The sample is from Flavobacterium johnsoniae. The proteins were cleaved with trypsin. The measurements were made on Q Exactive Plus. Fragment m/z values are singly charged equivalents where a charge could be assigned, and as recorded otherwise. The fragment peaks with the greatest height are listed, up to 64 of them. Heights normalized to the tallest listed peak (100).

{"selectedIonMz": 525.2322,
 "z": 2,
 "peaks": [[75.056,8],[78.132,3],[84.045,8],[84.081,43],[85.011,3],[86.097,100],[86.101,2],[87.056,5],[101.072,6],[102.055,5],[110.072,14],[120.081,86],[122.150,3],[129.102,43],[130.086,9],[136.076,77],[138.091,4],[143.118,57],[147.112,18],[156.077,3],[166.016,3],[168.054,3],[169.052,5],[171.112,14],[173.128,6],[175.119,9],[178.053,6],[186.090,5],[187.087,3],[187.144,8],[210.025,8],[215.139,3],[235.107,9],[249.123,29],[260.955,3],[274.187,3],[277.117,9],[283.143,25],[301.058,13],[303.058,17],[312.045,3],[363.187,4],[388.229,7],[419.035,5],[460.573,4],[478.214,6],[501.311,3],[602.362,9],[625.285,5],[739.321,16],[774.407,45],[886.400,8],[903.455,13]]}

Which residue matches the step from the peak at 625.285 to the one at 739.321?
Gap 114.036: asparagine (N), residue mass 114.043.

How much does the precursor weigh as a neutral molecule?
Evaluating 2 × (m/z − 1.00728) gives 1048.450 Da.

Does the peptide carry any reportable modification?
No modification to report.

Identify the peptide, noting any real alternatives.
#1 YFNFDSEK (99%)

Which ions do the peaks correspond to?
84.05 -> imm. E-H2O, 84.08 -> imm. K-NH3, 87.06 -> imm. N, 102.06 -> imm. E, 120.08 -> imm. F, 129.10 -> y(1)-H2O, 130.09 -> y(1)-NH3, 136.08 -> imm. Y, 147.11 -> y(1), 283.14 -> a(2), 363.19 -> y(3), 478.21 -> y(4), 625.29 -> y(5), 739.32 -> y(6), 886.40 -> y(7)